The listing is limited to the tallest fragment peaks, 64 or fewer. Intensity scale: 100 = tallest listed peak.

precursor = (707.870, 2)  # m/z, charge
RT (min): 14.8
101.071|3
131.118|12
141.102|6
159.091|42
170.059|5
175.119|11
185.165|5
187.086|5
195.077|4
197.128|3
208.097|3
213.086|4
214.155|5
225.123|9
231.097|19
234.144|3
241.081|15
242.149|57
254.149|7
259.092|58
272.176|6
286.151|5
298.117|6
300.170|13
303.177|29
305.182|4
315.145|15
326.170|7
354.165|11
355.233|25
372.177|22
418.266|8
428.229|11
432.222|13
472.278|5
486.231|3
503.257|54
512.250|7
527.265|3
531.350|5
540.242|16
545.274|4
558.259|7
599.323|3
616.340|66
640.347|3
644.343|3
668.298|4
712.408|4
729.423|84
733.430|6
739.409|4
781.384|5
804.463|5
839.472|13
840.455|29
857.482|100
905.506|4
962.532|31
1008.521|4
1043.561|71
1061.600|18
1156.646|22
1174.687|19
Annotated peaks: y1 +R (175.12); y2 +Q (303.18); y3 +E (432.22); y4 +A (503.26); y5 +L (616.34); y6 +L (729.42); y7 +Q (857.48); y8 +W (1043.56); y9 +L (1156.65); b2 +EE (259.09); b3 +L (372.18); b4 +W (558.26); y2-NH3 (286.15); y4-NH3 (486.23); y7-H2O (839.47); y7-NH3 (840.46); b2-H2O (241.08); b3-H2O (354.17); b4-H2O (540.24); b5-H2O (668.30); b6-H2O (781.38); a2 (231.10); int. QL-CO (214.16); int. QL (242.15); int. LW-CO (272.18); int. LW (300.17); int. WQ (315.15); int. QLL (355.23); int. LWQ (428.23); imm. Q (101.07); imm. W (159.09)
Putative peptide: EELWQLLAEQR
Est. probability: 0.99
Lower-ranked matches: none in contention
PTMs: none; Molecular formula: C63H99N17O20; Intensity explained: 79%; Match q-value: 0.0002; Neutral mass: 1413.725 Da; Residues the ladder does not order: none

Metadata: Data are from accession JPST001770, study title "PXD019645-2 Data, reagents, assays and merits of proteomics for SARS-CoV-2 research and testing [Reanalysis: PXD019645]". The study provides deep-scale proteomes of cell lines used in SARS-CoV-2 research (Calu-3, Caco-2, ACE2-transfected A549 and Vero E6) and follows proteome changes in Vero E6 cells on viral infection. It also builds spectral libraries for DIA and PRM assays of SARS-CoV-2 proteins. Digested with trypsin. Instrument used: Orbitrap Fusion Lumos.